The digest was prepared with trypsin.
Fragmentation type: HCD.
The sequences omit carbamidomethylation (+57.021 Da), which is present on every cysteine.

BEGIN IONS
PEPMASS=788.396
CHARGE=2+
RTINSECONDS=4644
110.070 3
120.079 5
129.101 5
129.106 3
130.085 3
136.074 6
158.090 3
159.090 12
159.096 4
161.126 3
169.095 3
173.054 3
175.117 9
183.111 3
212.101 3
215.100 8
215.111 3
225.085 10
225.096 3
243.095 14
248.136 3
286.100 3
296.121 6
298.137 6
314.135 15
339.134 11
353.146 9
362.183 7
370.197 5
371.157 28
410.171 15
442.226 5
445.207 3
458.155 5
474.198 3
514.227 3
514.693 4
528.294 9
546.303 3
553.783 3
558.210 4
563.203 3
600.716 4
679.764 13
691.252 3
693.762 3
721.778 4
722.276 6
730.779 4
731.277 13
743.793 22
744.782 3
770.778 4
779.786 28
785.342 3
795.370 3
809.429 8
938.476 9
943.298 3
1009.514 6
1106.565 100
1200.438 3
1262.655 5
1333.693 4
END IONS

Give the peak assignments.
175.117 y1+, 809.429 y6+, 938.476 y7+, 1009.514 y8+, 1106.565 y9+, 553.783 y9++, 1262.655 y11+, 1333.693 y12+, 243.095 b2+, 314.135 b3+, 371.157 b4+, 158.090 y1-NH3+, 225.085 b2-H2O+, 296.121 b3-H2O+, 353.146 b4-H2O+, 215.100 a2+, 445.207 internal PAEF, 120.079 imm. F, 159.090 imm. W

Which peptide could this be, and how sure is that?
(+42.01)-AEAGVPAEFSIWTR (0.99)

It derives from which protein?
Filamin-A (FLNA, P21333), residues 2251 to 2264.